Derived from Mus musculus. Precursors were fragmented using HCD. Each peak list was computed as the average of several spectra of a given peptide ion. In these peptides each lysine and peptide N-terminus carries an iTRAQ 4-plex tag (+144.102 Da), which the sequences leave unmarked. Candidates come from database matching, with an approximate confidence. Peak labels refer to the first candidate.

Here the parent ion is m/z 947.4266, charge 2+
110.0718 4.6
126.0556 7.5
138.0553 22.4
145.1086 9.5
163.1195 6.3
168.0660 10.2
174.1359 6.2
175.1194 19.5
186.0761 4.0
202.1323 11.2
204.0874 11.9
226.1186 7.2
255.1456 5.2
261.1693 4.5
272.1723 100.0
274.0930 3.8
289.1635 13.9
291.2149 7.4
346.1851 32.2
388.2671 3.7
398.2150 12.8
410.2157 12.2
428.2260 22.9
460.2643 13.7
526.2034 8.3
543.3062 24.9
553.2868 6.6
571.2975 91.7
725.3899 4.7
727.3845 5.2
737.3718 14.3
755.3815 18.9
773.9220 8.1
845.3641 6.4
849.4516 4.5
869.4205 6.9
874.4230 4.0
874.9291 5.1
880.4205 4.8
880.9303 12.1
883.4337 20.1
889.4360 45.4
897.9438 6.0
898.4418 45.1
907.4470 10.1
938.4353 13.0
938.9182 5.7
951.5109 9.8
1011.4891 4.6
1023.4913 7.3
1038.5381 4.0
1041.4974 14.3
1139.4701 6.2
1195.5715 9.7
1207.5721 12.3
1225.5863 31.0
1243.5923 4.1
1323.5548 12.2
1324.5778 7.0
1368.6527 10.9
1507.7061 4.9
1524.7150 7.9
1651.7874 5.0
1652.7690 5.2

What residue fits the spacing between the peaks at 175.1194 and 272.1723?
The gap comes to 97.0529. The residue that fits is proline (P), residue mass 97.0528.

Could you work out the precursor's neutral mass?
1892.839 Da, i.e. (m/z − 1.00728) × 2.

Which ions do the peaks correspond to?
intact tag 145.1086; a1 174.1359; y1 175.1194; b1 202.1323; internal PQ 226.1186; y2-NH3 255.1456; a2 261.1693; y2 272.1723; b2 289.1635; b3 346.1851; y4-H3PO4 428.2260; y4 526.2034; a5 543.3062; b5-H2O 553.2868; b5 571.2975; a7 727.3845; b7-H2O 737.3718; b7 755.3815; parent-H3PO4^2+ 898.4418; parent-NH3^2+ 938.9182; b9 951.5109; b10 1038.5381; y10-H3PO4 1041.4974; y10 1139.4701; y12-H3PO4 1225.5863; y12 1323.5548; y12 M+1 1324.5778; b13 1368.6527; y15-H3PO4 1507.7061; b15-H3PO4 1524.7150

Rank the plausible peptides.
GSGPQPSPVSSQDSS[+79.9663]PR
Conf.: fairly high, 90%
Alternatives: GSGPQPSPVSSQDS[+79.9663]SPR, very low, 5%